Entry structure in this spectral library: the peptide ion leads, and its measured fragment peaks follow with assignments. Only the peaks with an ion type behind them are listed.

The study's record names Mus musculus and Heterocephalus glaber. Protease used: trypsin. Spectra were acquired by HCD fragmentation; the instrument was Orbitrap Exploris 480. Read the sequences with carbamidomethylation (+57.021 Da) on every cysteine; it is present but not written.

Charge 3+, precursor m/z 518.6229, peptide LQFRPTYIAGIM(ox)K
1148.62 14 = y10-NH3+
1147.63 20 = b10+
1130.59 10 = b10-NH3+
1119.63 14 = a10+
1019.57 38 = b8+
1009.55 10 = y9+
991.57 39 = a8+
945.54 11 = y9-CH4SO+
906.48 100 = b7+
889.45 10 = b7-NH3+
878.48 35 = a7+
743.42 39 = b6+
726.40 12 = b6-NH3+
725.40 9 = b6-H2O+
720.89 42 = y12++
715.42 7 = a6+
712.88 17 = y12-NH3++ 13C
712.37 15 = y12-NH3++
688.89 53 = y12-CH4SO++
656.86 54 = y11++
648.37 18 = y6+
624.86 74 = y11-CH4SO++
535.29 67 = y5+
471.29 64 = y5-CH4SO+
464.25 37 = y4+
453.75 11 = b7++
407.23 12 = y3+
400.26 33 = y4-CH4SO+
389.19 9 = AGIM(ox) internal
304.18 12 = FR internal
294.15 64 = y2+
242.15 40 = b2+
230.15 44 = y2-CH4SO+
225.12 18 = b2-NH3+
171.11 9 = GI internal
147.11 25 = y1+
136.08 64 = Y immonium
130.09 17 = y1-NH3+
129.10 40 = y1-H2O+
120.08 21 = F immonium
Estimated probability: 0.99